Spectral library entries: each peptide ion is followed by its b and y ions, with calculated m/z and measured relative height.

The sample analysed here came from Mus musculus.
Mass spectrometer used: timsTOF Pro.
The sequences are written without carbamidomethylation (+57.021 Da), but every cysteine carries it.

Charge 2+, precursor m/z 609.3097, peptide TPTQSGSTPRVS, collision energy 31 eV
458.272|921 "y4"
559.320|649 "y5"
572.267|156 "b6"
646.352|843 "y6"
703.373|688 "y7"
760.347|337 "b8"
790.405|311 "y8"
918.464|999 "y9"
1019.512|610 "y10"

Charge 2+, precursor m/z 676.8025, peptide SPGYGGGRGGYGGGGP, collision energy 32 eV
344.156|706 "y5"
405.177|271 "b4"
462.198|228 "b5"
507.220|369 "y6"
519.220|326 "b6"
564.241|98 "y7"
576.241|597 "b7"
732.342|554 "b8"
789.364|109 "b9"
834.385|999 "y10"
846.385|434 "b10"
891.407|673 "y11"
948.428|684 "y12"
1009.449|510 "b11"
1066.470|119 "b12"

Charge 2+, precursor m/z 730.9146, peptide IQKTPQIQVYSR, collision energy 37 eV
370.245|331 "b3"
425.214|278 "y3"
471.293|775 "b4"
524.283|242 "y4"
568.345|343 "b5"
652.341|431 "y5"
765.425|426 "y6"
809.488|301 "b7"
893.484|207 "y7"
937.547|349 "b8"
990.537|999 "y8"
1036.615|165 "b9"
1091.584|408 "y9"

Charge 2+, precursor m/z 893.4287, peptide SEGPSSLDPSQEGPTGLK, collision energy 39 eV
515.319|714 "y5"
545.220|642 "b6"
572.340|738 "y6"
658.304|119 "b7"
701.383|999 "y7"
773.331|642 "b8"
829.441|285 "y8"
870.384|380 "b9"
916.473|833 "y9"
957.416|369 "b10"
1013.526|701 "y10"

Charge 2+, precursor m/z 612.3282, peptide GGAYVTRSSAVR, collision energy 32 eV
349.151|400 "b4"
432.257|611 "y4"
448.219|517 "b5"
519.289|999 "y5"
549.267|964 "b6"
705.368|529 "b7"
792.400|494 "b8"
879.432|317 "b9"
950.469|505 "b10"
1049.537|729 "b11"

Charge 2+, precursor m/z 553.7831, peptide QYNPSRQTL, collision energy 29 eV
406.172|256 "b3"
517.309|451 "y4"
604.341|51 "y5"
701.394|330 "y6"
746.358|172 "b6"
815.437|999 "y7"
874.417|190 "b7"
978.500|181 "y8"

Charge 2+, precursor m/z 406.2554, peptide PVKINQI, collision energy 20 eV
325.223|340 "b3"
374.203|127 "y3"
438.307|588 "b4"
487.287|314 "y4"
552.350|675 "b5"
615.382|999 "y5"
680.409|902 "b6"
714.451|690 "y6"